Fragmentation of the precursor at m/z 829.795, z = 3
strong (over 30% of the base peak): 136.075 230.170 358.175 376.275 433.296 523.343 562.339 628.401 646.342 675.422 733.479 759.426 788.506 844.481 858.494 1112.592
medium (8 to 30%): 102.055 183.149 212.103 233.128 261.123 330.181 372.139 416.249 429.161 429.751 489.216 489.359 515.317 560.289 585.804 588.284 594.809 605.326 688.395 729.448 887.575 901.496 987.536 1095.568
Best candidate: [+229.1629]-WVLTDGPNPPYMVLLEGK[+229.1629], 0.99
PTMs: a TMT 6/10/11-plex tag on the N-terminus and a TMT 6/10/11-plex tag on K18
Elemental formula: C111[13C]8H185N23[15N]2O30S
Calculated mass: 2486.3649 Da
Bond coverage: 13 of 17
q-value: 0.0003
Taxon: Mus musculus
Precursor neutral mass: 2486.363 Da
Residues whose order the peaks leave open: P7-N8, P9-M12
Assigned peaks: {"intact tag": 230.170, "y2": 433.296, "b8": 1112.592, "y3": 562.339, "y1": 376.275, "Y immonium": 136.075, "y4": 675.422, "b5": 844.481, "y5": 788.506, "PPY internal": 358.175, "b3": 628.401, "b2": 515.317, "b6": 901.496, "PPYM internal": 489.216, "b1": 416.249, "b4": 729.448, "PPYMV internal": 588.284, "y6": 887.575, "E immonium": 102.055, "PN internal": 212.103, "y10^2": 688.395, "b8-NH3": 1095.568, "PY-CO internal": 233.128, "PY internal": 261.123}

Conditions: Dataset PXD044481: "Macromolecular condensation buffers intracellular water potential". Sample origin: Mus musculus. The sample: material: primary lung fibroblasts; tmt channels: control, hypoosmotic, hyperosmotic, low temperature, high temperature (duplicates) mixed in one run. Digestion protease: trypsin. The instrument was Q Exactive, and the fragmentation method was HCD.